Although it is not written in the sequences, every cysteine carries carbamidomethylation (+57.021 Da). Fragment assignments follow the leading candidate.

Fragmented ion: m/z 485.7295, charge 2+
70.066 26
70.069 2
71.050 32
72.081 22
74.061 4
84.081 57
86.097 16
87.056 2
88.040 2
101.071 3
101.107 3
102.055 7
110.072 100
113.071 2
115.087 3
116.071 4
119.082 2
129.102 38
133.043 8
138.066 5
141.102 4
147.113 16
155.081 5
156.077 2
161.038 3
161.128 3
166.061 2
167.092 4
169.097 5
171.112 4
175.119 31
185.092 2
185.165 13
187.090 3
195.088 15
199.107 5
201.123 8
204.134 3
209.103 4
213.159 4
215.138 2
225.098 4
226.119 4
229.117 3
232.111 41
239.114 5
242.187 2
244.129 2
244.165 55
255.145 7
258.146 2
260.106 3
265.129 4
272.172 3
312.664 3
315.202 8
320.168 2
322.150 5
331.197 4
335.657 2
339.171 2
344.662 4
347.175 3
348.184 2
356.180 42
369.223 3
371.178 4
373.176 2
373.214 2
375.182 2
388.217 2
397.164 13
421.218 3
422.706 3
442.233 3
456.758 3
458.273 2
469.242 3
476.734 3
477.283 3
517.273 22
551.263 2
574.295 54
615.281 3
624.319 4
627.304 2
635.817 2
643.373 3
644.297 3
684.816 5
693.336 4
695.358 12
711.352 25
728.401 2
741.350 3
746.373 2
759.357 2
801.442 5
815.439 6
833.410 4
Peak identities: 175.119 y1 +R, 517.273 y5, 574.295 y6 +G, 711.352 y7 +H, 356.180 y7²⁺, 260.106 b2 +CV, 397.164 b3 +H, 693.336 y7-H2O, 347.175 y7-H2O²⁺, 133.043 a1, 232.111 a2, 155.081 int. GP, 167.092 int. HG-CO, 171.112 int. PT-CO, 195.088 int. HG, 199.107 int. PT, 70.066 imm. P, 72.081 imm. V, 74.061 imm. T, 110.072 imm. H
First choice: CVHGPTGSR, 95%
Modified residues: only the fixed ones; Formula: C38H63N15O13S; Calculated mass: 969.4450 Da; Bond coverage: 4 of 8; Protein: Latent transforming growth factor beta binding protein 4 (LTBP4, A0A8C0S9E3); Protein positions: 150-158; Taxon: Canis lupus

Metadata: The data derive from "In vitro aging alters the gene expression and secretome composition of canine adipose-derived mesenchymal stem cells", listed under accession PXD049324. Origin (species): Canis lupus familiaris. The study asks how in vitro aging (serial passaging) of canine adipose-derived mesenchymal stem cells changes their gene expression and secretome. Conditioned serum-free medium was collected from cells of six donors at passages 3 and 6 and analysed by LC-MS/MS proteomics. Sample conditions: strain: adipose-derived mesenchymal stem cells; material: secretome (conditioned culture medium); health: healthy donor; medium: serum-free DMEM low glucose, 48 h; extract: TCA/deoxycholate protein precipitation, trypsin digest. The digesting enzyme was trypsin. Mass spectrometer used: Q Exactive Plus.